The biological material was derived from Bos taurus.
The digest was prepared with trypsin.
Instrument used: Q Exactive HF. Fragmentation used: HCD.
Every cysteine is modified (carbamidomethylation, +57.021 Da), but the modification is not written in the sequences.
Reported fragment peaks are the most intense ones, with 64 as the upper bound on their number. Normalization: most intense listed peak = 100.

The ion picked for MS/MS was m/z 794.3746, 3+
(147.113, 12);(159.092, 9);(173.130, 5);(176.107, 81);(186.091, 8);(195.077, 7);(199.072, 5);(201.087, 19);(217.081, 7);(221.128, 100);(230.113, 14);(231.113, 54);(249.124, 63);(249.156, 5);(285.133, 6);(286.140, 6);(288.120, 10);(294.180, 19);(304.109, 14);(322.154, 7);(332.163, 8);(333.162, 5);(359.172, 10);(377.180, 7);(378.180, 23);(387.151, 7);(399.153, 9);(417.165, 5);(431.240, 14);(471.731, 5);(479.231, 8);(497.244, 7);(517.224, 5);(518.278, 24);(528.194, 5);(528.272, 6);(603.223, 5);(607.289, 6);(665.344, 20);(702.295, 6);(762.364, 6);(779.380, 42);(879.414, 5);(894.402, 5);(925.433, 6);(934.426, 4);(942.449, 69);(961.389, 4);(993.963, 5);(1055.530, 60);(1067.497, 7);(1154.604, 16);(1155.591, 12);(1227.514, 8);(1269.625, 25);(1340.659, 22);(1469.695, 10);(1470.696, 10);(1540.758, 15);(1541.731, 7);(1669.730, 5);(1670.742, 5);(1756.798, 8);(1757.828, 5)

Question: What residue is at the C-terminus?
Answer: It is lysine (K).

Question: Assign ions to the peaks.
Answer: 147.113 y1, 294.180 y2, 431.240 y3, 518.278 y4, 665.344 y5, 779.380 y6, 942.449 y7, 471.731 y7²⁺, 1055.530 y8, 528.272 y8²⁺, 1154.604 y9, 1269.625 y10, 1340.659 y11, 1469.695 y12, 1540.758 y13, 1756.798 y15, 249.124 b2, 497.244 b4, 1227.514 b11, 762.364 y6-NH3, 925.433 y7-NH3, 934.426 y16-NH3²⁺, 231.113 b2-H2O, 378.180 b3-H2O, 479.231 b4-H2O, 607.289 b5-H2O, 894.402 b8-H2O, 221.128 a2, 199.072 SE-H2O internal, 201.087 EA internal, 217.081 SE internal, 230.113 TQ internal, 285.133 HF internal, 286.140 ADV internal, 288.120 SEA internal, 359.172 FTQ-H2O internal, 377.180 FTQ internal, 387.151 AEAD internal, 417.165 SEAE internal, 1470.696 y12 13C

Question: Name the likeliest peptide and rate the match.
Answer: FTFTQSEAEADVLYNFSHFK
Match probability: 99%

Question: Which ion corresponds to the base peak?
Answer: m/z 221.128 is identified as a2, representing the first 2 residues (FT), charge 1+, minus CO.

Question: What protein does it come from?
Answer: Tubulin tyrosine ligase like 12 (TTLL12, Q08E58), residues 334 to 353.

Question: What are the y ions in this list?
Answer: y1, y2, y3, y4, y5, y6, y7, y8, y9, y10, y11, y12, y13 and y15.